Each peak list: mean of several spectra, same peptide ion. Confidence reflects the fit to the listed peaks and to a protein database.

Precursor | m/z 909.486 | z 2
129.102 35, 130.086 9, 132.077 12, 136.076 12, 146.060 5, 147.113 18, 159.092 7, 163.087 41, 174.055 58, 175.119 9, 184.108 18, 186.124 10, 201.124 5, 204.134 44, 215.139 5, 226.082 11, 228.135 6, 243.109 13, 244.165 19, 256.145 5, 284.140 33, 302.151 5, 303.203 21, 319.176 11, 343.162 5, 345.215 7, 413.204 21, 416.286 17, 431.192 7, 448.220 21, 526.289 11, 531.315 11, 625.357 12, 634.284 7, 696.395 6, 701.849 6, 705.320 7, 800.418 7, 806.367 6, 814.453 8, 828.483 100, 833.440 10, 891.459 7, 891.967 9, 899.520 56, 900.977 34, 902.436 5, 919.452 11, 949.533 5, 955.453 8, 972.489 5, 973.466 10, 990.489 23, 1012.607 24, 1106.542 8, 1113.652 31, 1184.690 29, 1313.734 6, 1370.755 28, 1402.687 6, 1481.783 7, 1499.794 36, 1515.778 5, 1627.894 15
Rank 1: W[+3.9949]KEGEATLAPSLDLVGK
Confidence in the match: 99%
Elemental formula: C81H132N20O27
Cleavages seen: 14 of 16
Species: Escherichia coli
Residues whose order the peaks leave open: P10-L12
Ion assignments: 828.483 y8+; 899.520 y9+; 204.134 y2+; 163.087 a1+; 1499.794 y15+; 129.102 y1-H2O+; 900.977 prec-NH3++; 1113.652 y11+; 1184.690 y12+; 1370.755 y14+; 1012.607 y10+; 990.489 b9+; 413.204 int. PSLD; 448.220 b3+; 303.203 y3+; 147.113 y1+; 416.286 y4+; 1627.894 y16+; 625.357 int. PSLDLV; 919.452 b8+; 319.176 b2+; 526.289 int. PSLDL; 531.315 y5+; 973.466 b9-NH3+; 186.124 y2-H2O+; 130.086 y1-NH3+; 814.453 y16++; 705.320 b6+; 1481.783 y15-H2O+; 634.284 b5+; 891.459 a8+; 159.092 imm W; 431.192 b3-NH3+; 1402.687 b13+; 806.367 b7+; 1313.734 y13+; 701.849 b13++; 215.139 int. TL; 302.151 b2-NH3+; 201.124 int. SL; 1515.778 b14+

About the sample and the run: The sample analysed here came from Escherichia coli. Fragmentation | HCD.